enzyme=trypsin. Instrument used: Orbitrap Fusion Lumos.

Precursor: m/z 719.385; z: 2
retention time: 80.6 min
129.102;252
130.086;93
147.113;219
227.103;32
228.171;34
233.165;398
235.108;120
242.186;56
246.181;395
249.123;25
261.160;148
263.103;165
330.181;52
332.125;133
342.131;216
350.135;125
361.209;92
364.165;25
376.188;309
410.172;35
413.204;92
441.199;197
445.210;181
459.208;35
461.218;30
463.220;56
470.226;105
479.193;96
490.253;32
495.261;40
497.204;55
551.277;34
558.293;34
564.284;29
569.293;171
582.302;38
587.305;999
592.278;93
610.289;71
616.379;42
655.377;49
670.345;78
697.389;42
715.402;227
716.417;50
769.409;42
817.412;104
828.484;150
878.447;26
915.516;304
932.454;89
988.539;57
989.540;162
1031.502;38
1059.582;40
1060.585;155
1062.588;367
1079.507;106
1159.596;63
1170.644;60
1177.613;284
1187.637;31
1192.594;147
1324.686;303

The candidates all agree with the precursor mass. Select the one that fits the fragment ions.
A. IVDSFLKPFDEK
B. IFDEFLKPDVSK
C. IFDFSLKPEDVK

Candidate C, IFDFSLKPEDVK.

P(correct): 0.99
Assignments:
m/z 147.11: y1
m/z 246.18: y2
m/z 361.21: y3
m/z 490.25: y4
m/z 587.31: y5
m/z 715.40: y6
m/z 828.48: y7
m/z 915.52: y8
m/z 1062.59: y9
m/z 1177.61: y10
m/z 1324.69: y11
m/z 261.16: b2
m/z 376.19: b3
m/z 610.29: b5
m/z 1192.59: b10
m/z 129.10: y1-H2O
m/z 130.09: y1-NH3
m/z 228.17: y2-H2O
m/z 569.29: y5-H2O
m/z 697.39: y6-H2O
m/z 1159.60: y10-H2O
m/z 592.28: b5-H2O
m/z 233.17: a2
m/z 227.10: internal PE
m/z 235.11: internal FS
m/z 242.19: internal LK
m/z 263.10: internal FD
m/z 332.13: internal DFS-H2O
m/z 342.13: internal PED
m/z 350.14: internal DFS
m/z 410.17: internal FDF
m/z 441.20: internal PEDV
m/z 463.22: internal DFSL
m/z 470.23: internal KPED
m/z 497.20: internal FDFS